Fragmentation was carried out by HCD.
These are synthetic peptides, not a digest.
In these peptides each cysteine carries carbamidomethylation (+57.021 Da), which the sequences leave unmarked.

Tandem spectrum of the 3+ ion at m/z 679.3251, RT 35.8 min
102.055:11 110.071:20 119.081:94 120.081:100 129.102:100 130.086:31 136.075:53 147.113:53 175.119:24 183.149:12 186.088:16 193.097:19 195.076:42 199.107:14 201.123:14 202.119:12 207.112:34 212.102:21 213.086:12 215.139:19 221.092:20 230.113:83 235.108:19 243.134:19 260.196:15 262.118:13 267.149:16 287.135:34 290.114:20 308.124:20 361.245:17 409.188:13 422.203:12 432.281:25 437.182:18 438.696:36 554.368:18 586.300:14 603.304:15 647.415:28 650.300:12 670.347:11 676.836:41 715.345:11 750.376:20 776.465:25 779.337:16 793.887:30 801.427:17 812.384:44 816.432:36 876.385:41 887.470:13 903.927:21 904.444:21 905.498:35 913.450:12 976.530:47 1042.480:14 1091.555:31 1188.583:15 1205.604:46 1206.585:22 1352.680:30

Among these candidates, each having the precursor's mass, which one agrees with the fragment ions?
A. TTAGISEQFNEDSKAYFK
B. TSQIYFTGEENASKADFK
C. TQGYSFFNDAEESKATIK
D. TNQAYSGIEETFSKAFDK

Selected: C, TQGYSFFNDAEESKATIK. Matched ions (b and y): 1 for A, 1 for B, 18 for C and 1 for D.

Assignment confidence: very high
Interpreted peaks:
m/z 147.11: y1
m/z 260.20: y2
m/z 361.25: y3
m/z 432.28: y4
m/z 647.42: y6
m/z 776.47: y7
m/z 905.50: y8
m/z 976.53: y9
m/z 1091.56: y10
m/z 1205.60: y11
m/z 603.30: y11^2
m/z 1352.68: y12
m/z 676.84: y12^2
m/z 750.38: y13^2
m/z 793.89: y14^2
m/z 903.93: y16^2
m/z 230.11: b2
m/z 287.14: b3
m/z 129.10: y1-H2O
m/z 130.09: y1-NH3
m/z 887.47: y8-H2O
m/z 1188.58: y11-NH3
m/z 212.10: b2-H2O
m/z 213.09: b2-NH3
m/z 202.12: a2
m/z 186.09: int(QG)
m/z 193.10: int(GY-CO)
m/z 207.11: int(SF-CO)
m/z 215.14: int(TI)
m/z 221.09: int(GY)
m/z 235.11: int(SF)
m/z 262.12: int(FN)
m/z 290.11: int(GYS-H2O)
m/z 308.12: int(GYS)
m/z 409.19: int(FFN)
m/z 102.06: imm(E)
m/z 120.08: imm(F)
m/z 136.08: imm(Y)